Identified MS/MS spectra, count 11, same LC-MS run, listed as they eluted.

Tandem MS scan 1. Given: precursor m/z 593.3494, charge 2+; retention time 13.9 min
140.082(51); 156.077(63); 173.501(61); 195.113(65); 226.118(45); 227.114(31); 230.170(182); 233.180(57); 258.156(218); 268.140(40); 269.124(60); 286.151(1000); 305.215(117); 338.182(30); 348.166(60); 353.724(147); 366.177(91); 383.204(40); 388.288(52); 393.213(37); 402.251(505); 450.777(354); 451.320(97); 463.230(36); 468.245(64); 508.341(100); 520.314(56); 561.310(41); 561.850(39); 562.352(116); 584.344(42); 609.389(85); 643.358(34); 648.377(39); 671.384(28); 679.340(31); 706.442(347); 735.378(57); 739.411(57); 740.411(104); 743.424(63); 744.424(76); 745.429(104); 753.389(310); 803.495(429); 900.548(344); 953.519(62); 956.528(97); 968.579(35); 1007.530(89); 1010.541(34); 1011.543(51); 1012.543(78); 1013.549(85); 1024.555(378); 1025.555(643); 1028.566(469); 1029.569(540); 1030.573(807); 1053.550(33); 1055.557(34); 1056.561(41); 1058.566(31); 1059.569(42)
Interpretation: (+42.01)-SRPPPTGK(+304.21)
Reliability: very strong, 99%
Annotated peaks:
b2 286.151
y5++ 402.251
y5 803.495
y6++ 450.777
y4 706.442
y6 900.548
a2 258.156
y4++ 353.724
whole tag 305.215
y2 508.341
y1 451.320
b3-NH3 366.177
y3 609.389
PP internal 195.113
b2-NH3 269.124
b7 735.378
y7-NH3++ 520.314
precursor-H2O++ 584.344
b2-H2O 268.140
b3 383.204
PPPT internal 393.213
b4-NH3 463.230

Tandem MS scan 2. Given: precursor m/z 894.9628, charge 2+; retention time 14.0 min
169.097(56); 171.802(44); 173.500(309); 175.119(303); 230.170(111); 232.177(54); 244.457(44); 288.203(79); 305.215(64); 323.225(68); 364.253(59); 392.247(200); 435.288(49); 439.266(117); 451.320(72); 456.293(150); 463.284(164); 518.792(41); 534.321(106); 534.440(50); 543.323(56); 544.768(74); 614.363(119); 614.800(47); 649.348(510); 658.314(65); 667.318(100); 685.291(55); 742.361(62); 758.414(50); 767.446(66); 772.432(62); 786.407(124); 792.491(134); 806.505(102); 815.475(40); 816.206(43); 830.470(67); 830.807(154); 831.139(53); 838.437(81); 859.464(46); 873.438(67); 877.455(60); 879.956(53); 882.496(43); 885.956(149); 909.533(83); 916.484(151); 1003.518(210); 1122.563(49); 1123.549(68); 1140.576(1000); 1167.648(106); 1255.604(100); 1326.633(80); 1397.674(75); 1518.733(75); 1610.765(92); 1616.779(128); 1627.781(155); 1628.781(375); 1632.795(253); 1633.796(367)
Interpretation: (+304.21)-SAADHSGSASASPALR
Reliability: very strong, 99%
Annotated peaks:
y12 1140.576
b4 649.348
y1 175.119
y11 1003.518
b1 392.247
b2 463.284
y10 916.484
y4 456.293
precursor-H2O++ 885.956
b5 786.407
y6 614.363
y4-NH3 439.266
b3 534.321
b12++ 667.318
y13 1255.604
y14 1326.633
y2 288.203
y15 1397.674
b9++ 544.768
y12-NH3 1123.549
b6 873.438
b12-H2O++ 658.314
whole tag 305.215
b14-H2O++ 742.361
y8 772.432
a1 364.253
PA internal 169.097
y5 543.323
a5 758.414
a2 435.288
y12-H2O 1122.563
b11-H2O++ 614.800
y9 859.464

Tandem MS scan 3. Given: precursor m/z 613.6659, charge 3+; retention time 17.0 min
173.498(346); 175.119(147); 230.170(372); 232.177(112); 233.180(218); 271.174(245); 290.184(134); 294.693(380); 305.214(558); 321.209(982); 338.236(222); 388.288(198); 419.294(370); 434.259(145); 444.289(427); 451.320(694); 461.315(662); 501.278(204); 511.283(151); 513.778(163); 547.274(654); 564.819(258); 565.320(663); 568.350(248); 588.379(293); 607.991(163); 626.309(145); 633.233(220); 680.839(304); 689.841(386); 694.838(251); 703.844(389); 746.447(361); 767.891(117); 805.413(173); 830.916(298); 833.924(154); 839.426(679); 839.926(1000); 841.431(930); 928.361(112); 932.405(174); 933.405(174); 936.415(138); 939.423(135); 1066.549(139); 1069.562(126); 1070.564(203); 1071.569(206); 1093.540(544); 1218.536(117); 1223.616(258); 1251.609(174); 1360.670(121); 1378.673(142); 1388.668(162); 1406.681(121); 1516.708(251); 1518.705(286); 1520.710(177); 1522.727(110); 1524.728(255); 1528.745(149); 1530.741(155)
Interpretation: (+304.21)-RPPYC(+57.02)DGTHK(+304.21)
Reliability: strong, 90%
Annotated peaks:
y1 451.320
b1 461.315
b6++ 547.274
whole tag 305.214
b6 1093.540
y9++ 689.841
y2++ 294.693
y4 746.447
y9-H2O++ 680.839
y2 588.379
a8 1223.616
b9++ 694.838
b2-NH3++ 271.174
PPYC(+57.02)D internal 633.233
b8 1251.609
precursor-NH3+++ 607.991
b9 1388.668
b8++ 626.309
y9 1378.673
y9-H2O 1360.670

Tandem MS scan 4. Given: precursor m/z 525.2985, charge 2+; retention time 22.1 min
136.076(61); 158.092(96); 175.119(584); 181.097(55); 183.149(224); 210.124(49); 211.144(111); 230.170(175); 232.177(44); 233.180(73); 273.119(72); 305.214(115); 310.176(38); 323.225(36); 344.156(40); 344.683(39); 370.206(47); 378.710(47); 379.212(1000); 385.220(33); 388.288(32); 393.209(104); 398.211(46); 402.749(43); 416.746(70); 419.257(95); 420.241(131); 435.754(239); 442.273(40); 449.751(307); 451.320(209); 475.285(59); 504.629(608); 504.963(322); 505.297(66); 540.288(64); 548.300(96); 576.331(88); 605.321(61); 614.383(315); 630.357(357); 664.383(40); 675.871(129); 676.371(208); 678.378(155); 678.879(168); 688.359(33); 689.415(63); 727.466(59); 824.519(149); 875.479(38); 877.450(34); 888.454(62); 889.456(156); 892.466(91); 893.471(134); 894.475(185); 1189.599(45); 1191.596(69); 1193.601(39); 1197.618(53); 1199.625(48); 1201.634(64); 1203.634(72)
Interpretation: (+304.21)-DVGLADR
Reliability: strong, 90%
Annotated peaks:
y1 175.119
y6 630.357
b1 420.241
whole tag 305.214
y1-NH3 158.092
b3 576.331
y2-NH3 273.119
b4 689.415
y3-NH3 344.156
b6 875.479

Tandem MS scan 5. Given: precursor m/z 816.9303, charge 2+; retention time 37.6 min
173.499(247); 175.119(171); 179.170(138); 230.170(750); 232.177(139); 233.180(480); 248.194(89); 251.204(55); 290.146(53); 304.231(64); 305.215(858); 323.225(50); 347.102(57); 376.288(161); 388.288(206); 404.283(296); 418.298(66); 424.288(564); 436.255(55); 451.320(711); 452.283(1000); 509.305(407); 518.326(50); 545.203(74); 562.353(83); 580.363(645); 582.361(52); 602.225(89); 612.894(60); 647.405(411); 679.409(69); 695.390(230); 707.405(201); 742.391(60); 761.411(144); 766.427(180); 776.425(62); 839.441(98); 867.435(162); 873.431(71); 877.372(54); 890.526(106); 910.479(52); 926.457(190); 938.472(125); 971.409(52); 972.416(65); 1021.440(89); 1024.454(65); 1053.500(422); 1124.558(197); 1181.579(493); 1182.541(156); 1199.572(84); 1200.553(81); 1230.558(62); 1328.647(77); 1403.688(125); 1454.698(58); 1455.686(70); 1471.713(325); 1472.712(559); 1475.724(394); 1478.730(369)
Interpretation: (+304.21)-FGPTC(+57.02)ADEK(+304.21)
Reliability: very strong, 99%
Annotated peaks:
b1 452.283
whole tag 305.215
y1 451.320
y2 580.363
a1 424.288
y8 1181.579
b7 1053.500
b2 509.305
y3 695.390
b4 707.405
y7 1124.558
y5 926.457
y4 766.427
b5 867.435
b8 1182.541
b6 938.472
a5 839.441
y2-H2O 562.353
PTC(+57.02)AD internal 545.203
a4 679.409
C(+57.02)AD internal 347.102
a6 910.479

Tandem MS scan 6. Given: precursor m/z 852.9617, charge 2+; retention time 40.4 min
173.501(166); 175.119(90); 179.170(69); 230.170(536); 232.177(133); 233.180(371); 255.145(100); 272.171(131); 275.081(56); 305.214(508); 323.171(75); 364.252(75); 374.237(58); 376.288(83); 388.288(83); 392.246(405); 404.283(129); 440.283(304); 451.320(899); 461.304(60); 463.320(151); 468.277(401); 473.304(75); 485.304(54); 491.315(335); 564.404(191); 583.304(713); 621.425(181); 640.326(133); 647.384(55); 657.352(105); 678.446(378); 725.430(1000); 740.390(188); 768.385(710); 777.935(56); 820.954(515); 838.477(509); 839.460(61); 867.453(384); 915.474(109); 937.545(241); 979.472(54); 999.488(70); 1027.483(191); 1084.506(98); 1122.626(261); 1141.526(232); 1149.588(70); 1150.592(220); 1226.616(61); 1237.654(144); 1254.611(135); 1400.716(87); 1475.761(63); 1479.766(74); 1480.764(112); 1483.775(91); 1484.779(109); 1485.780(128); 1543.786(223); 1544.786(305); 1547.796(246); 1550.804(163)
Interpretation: (+304.21)-YDGQVC(+57.02)GGLK(+304.21)
Reliability: very strong, 99%
Annotated peaks:
y1 451.320
b2 583.304
b4 768.385
y5 838.477
whole tag 305.214
b1 468.277
b5 867.453
y4 678.446
a1 440.283
y8 1122.626
y6 937.545
b8 1141.526
y2 564.404
b6 1027.483
a4 740.390
y3 621.425
y9 1237.654
b9 1254.611
b3 640.326
b7 1084.506
a6 999.488
a5 839.460
a9 1226.616
C(+57.02)GG internal 275.081

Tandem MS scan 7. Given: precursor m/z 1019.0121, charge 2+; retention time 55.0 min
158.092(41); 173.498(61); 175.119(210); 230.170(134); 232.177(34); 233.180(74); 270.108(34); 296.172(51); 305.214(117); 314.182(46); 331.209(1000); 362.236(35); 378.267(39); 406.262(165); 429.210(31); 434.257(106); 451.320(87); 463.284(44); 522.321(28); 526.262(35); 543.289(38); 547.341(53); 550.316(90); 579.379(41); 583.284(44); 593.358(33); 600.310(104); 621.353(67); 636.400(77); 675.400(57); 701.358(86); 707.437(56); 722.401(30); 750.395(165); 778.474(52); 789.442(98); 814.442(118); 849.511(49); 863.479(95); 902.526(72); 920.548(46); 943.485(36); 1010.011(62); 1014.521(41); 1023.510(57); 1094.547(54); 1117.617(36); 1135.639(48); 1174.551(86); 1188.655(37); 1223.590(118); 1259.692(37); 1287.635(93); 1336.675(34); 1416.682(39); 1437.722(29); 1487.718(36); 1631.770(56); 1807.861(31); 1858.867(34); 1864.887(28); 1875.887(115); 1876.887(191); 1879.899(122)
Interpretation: (+304.21)-TGSAELC(+57.02)AEITGPDGVR
Reliability: very strong, 99%
Annotated peaks:
y3 331.209
y1 175.119
b1 406.262
b5 750.395
y8 814.442
b9 1223.590
whole tag 305.214
y6 600.310
b6 863.479
y12 1287.635
b3 550.316
y11 1174.551
y7 701.358
b4 621.353
precursor-H2O++ 1010.011
b7 1023.510
y16 1631.770
b8 1094.547
y3-NH3 314.182
b2 463.284
y6-NH3 583.284
y1-NH3 158.092
y10 1014.521
a1 378.267
y13 1416.682
y5 543.289
y9 943.485
y14 1487.718
y5-NH3 526.262
b10 1336.675
GPD internal 270.108
a4 593.358
y4-NH3 429.210
a5 722.401
b11 1437.722
a3 522.321

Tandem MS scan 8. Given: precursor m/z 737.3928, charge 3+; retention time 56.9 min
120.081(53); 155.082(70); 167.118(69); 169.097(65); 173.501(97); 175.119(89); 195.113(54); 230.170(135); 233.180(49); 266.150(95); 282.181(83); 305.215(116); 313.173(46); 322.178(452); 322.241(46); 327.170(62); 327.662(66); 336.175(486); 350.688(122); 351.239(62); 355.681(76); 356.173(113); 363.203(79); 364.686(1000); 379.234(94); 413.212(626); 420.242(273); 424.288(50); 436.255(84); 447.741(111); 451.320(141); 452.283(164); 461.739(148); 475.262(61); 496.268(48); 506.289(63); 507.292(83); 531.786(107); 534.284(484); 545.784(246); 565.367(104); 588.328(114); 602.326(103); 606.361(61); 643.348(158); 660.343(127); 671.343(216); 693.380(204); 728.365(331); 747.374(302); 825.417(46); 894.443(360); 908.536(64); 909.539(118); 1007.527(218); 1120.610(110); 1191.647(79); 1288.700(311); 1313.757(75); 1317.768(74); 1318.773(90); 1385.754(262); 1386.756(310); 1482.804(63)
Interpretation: (+304.21)-DNHGPPPALLFSGQSGVGR
Reliability: very strong, 99%
Annotated peaks:
b4++ 364.686
b5++ 413.212
b3++ 336.175
b2 534.284
y9 894.443
b4 728.365
y13 1288.700
y14 13C 1386.756
y8 747.374
b1 420.242
y14 1385.754
b8++ 545.784
y10 1007.527
b3 671.343
y14++ 693.380
a3 643.348
b6++ 461.739
y7 660.343
whole tag 305.215
b4-NH3++ 356.173
y11 1120.610
b9++ 602.326
PPA internal 266.150
PPAL internal 379.234
y1 175.119
PAL internal 282.181
PPPA internal 363.203
y12 1191.647
b4-H2O++ 355.681
GP internal 155.082
PP-CO internal 167.118
b3-NH3++ 327.662
PA internal 169.097
a2 506.289
y15 1482.804
b3-H2O++ 327.170
y5 475.262
PP internal 195.113
immonium F 120.081
b5 825.417

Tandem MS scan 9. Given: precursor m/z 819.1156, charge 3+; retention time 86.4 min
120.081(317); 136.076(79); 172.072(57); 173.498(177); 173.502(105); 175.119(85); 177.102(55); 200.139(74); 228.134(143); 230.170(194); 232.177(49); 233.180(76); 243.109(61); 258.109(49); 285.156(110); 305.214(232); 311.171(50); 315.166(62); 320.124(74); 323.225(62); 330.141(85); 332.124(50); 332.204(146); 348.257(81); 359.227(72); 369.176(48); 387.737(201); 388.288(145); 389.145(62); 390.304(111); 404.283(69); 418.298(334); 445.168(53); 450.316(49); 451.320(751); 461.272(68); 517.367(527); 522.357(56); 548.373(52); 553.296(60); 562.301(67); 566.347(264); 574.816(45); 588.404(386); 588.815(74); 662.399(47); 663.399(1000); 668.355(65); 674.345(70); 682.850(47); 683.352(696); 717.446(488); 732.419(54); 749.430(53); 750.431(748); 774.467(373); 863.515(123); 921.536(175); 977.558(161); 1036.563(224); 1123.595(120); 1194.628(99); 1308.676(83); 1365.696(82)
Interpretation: (+304.21)-LVAEGFDSANGINISPDK(+304.21)
Reliability: very strong, 99%
Annotated peaks:
y3 663.399
y1 451.320
y4 750.431
b2 517.367
b4 717.446
b3 588.404
b5 774.467
b1 418.298
immonium F 120.081
y2 566.347
whole tag 305.214
b7 1036.563
b6 921.536
y6 977.558
y3++ 332.204
IN internal 228.134
y5 863.515
b8 1123.595
a1 390.304
NGI internal 285.156
b9 1194.628
SANG internal 330.141
b10 1308.676
b11 1365.696
IN-CO internal 200.139
GFD internal 320.124
NIS internal 315.166
ANG internal 243.109
NG internal 172.072
y4-H2O 732.419
AEG internal 258.109

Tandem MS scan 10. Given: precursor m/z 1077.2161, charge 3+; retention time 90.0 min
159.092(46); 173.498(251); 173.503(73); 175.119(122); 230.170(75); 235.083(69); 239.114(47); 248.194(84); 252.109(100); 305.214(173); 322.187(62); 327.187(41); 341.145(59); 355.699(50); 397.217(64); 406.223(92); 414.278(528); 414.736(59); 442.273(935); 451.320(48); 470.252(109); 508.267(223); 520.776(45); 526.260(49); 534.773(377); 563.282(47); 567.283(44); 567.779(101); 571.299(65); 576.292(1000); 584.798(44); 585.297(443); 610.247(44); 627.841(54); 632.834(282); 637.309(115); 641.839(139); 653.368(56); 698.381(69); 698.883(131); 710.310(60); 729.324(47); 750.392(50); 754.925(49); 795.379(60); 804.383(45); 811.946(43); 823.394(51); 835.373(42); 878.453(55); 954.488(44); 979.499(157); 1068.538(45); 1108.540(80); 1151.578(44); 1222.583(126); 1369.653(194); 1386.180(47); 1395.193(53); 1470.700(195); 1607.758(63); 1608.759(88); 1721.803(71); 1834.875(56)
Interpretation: (+304.21)-HPNGTQETILLNHTFNETQIEWFR
Reliability: very strong, 99%
Annotated peaks:
b8-H2O++ 576.292
b1 442.273
a1 414.278
b8++ 585.297
b7++ 534.773
b9-H2O++ 632.834
y3 508.267
y11 1470.700
y10 1369.653
whole tag 305.214
y7 979.499
b9++ 641.839
y9 1222.583
y1 175.119
y4 637.309
b6++ 470.252
NH internal 252.109
b5++ 406.223
y12 13C 1608.759
y8 1108.540
y13 1721.803
b10++ 698.381
b5-H2O++ 397.217
y12 1607.758
y2 322.187
y12-H2O++ 795.379
y14 1834.875
b3 653.368
y6 878.453
y5 750.392
b4++ 355.699
b7-NH3++ 526.260
b11++ 754.925
y23-NH3++ 1386.180
HT internal 239.114
immonium W 159.092
y12++ 804.383
b7 1068.538
b8-H2O 1151.578
b12++ 811.946
b3++ 327.187

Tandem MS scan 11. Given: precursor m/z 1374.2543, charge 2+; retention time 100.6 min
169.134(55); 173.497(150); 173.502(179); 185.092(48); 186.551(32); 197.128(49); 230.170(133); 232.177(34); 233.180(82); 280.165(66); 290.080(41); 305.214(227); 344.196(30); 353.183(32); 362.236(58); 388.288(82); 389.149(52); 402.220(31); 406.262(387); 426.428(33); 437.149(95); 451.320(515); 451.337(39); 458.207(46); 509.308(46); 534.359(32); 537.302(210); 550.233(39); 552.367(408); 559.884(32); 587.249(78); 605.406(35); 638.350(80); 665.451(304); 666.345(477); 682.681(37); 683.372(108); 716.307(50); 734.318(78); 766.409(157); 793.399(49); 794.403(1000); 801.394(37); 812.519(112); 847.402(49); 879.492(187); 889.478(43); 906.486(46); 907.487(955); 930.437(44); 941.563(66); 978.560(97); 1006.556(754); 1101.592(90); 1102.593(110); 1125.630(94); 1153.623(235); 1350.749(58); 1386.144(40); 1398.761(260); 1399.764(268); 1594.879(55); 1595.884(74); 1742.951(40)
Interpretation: (+304.21)-TMEQIVFPVPSIC(+57.02)EFLTK(+304.21)
Reliability: very strong, 99%
Annotated peaks:
b4 794.403
b5 907.487
b6 1006.556
y1 451.320
b3 666.345
y2 552.367
b1 406.262
y3 665.451
y9 13C 1399.764
y9 1398.761
b7 1153.623
whole tag 305.214
b2 537.302
a5 879.492
a4 766.409
y4 812.519
y6 13C 1102.593
a6 978.560
C(+57.02)EF internal 437.149
a7 1125.630
y6 1101.592
a3 638.350
PSIC(+57.02)E internal 587.249
PSIC(+57.02)EF internal 734.318
y11 13C 1595.884
y5 941.563
PV-CO internal 169.134
y11 1594.879
MEQ internal 389.149
PV internal 197.128
PS internal 185.092
a2 509.308
PSIC(+57.02) internal 458.207
b5-H2O 889.478
C(+57.02)E internal 290.080
IC(+57.02)EF internal 550.233
y2-H2O 534.359
VFP internal 344.196

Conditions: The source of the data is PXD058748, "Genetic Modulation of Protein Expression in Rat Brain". Sample: Rattus norvegicus. The sample: material: whole brain. The digesting enzyme was trypsin. Fragmentation was carried out by HCD, with Orbitrap Fusion as the instrument.